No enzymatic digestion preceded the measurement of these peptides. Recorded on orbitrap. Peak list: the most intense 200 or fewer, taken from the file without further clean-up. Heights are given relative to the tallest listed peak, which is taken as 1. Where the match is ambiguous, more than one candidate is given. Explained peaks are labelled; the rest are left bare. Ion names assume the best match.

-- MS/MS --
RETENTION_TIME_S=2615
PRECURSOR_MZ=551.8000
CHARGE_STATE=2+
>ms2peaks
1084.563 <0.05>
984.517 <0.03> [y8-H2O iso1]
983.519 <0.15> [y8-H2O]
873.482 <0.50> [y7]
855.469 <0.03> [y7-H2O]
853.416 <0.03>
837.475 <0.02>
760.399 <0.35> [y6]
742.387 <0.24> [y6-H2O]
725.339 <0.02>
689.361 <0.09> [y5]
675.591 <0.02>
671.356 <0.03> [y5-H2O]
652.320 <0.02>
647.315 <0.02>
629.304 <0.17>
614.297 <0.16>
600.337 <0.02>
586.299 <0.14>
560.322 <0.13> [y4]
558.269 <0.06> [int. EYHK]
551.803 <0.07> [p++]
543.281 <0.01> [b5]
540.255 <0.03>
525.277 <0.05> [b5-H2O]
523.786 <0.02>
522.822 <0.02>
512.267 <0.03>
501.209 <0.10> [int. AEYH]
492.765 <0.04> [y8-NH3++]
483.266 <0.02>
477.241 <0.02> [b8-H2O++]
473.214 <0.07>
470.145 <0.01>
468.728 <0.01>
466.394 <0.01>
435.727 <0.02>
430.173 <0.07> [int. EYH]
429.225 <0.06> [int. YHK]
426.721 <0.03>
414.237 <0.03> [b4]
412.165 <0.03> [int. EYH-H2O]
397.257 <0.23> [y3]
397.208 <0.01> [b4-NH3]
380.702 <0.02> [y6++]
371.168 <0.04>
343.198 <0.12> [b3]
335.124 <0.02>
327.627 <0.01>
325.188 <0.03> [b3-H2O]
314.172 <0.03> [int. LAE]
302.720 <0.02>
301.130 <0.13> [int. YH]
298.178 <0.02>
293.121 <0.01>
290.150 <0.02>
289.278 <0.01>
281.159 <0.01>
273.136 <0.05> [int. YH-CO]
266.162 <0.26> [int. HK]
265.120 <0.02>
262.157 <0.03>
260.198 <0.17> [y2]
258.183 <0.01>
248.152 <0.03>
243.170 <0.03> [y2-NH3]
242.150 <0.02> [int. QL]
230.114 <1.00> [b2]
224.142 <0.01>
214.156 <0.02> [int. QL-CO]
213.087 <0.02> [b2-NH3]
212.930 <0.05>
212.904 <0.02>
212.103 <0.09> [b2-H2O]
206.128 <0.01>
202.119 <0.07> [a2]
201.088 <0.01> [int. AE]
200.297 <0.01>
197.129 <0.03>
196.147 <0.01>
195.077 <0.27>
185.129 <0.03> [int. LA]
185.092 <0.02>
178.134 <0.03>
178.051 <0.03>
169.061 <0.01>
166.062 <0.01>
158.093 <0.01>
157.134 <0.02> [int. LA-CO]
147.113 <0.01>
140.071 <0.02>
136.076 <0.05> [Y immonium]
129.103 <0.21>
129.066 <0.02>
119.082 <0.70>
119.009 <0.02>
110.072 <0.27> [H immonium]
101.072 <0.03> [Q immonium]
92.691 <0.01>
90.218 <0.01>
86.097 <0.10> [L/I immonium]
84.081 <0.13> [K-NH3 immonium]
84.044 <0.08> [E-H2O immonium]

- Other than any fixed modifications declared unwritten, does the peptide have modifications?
  Negative.

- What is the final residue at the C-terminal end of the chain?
  L/I, that is, leucine or isoleucine.

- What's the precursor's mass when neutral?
  Applying (m/z − 1.00728) × 2 yields 1101.585 Da.

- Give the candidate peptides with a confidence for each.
  TQLAEYHKL [99%]